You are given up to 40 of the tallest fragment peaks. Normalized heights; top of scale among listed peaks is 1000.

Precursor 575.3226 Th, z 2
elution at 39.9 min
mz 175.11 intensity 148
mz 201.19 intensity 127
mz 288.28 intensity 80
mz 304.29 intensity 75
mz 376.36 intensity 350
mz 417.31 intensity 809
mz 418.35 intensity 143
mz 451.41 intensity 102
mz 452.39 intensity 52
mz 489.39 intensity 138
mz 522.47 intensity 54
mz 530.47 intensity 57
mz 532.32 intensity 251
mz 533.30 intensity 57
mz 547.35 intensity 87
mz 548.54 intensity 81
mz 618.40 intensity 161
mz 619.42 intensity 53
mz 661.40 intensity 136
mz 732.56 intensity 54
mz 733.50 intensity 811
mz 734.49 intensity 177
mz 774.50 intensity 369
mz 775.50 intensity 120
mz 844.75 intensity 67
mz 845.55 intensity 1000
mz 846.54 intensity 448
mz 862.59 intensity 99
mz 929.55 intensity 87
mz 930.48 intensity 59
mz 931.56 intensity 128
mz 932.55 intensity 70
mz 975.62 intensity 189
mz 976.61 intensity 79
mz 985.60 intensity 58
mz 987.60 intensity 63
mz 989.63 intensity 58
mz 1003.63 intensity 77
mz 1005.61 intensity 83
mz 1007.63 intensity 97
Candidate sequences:
* (itraq8)-ALEDIER (low)
* (itraq8)-ALEDLER (low)
Observed mass: 1148.631 Da
Peak labels (first sequence): y1 (175.11), y2 (304.29), b1 (376.36), y3 (417.31), y3 iso1 (418.35), b2 (489.39), y4 (532.32), y4 iso1 (533.30), b3 (618.40), b3 iso1 (619.42), y5 (661.40), b4 (733.50), b4 iso1 (734.49), y6 (774.50), y6 iso1 (775.50), b6 (975.62), b6 iso1 (976.61)

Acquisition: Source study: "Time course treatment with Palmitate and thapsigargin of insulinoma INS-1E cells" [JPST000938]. Sample source (organism): Rattus rattus. The protease used was trypsin. Instrument and fragmentation method: LTQ Orbitrap Velos, CID. The fragment scans are low resolution (about ±0.5 m/z).